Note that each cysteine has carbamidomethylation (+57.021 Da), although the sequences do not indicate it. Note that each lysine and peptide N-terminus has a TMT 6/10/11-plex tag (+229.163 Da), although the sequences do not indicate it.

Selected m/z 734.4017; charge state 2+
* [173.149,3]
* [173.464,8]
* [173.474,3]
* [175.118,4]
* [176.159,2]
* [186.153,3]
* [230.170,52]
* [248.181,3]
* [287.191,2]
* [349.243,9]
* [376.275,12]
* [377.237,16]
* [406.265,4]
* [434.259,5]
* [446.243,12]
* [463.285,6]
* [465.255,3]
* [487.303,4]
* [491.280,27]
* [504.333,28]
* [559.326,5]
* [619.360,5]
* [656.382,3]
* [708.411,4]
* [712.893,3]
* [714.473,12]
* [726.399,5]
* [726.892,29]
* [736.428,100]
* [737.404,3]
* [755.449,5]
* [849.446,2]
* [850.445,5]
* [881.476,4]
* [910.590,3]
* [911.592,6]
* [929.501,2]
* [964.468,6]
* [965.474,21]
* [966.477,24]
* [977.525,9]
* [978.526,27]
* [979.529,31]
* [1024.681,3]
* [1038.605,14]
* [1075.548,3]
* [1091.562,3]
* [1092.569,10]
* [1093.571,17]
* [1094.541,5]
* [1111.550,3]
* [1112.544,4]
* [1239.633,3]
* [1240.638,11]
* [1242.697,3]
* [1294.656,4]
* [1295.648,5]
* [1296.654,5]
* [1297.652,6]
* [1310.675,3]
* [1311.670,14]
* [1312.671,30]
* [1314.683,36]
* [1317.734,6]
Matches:
  FNPFNDQK (prob. 99%)
PTMs: only the fixed ones; Theoretical neutral mass: 1466.7924 Da; Error: -2.4 ppm; Cleavages seen: 5 of 7; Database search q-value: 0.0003; Taxon: Chaetomium thermophilum; Neutral mass: 1466.789 Da
Explained peaks: 230.170 whole tag | 349.243 a1 | 376.275 y1 | 377.237 b1 | 463.285 a2 | 487.303 y2-NH3 | 491.280 b2 | 504.333 y2 | 619.360 y3 | 849.446 b5 | 964.468 b6 | 977.525 y6 | 1091.562 y7
Likely co-fragmented peptide: TDLPVPQLK (2+, m/z 734.96): 446.243 b2 | 559.326 b3 | 656.382 b4 | 714.473 y4 | 755.449 b5 | 910.590 y6

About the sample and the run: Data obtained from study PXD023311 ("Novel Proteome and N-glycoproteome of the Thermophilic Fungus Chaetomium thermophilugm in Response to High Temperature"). This one is from Thermochaetoides thermophila. Experimental condition: strain: CGMCC 3.17990; material: mycelium; medium: CCM medium; time: 3 days growth; temperature: 30, 50 and 55 °C mixed in one TMT set; fraction: 13. Digestion of the proteins employed trypsin. Acquired on Q Exactive Plus with HCD.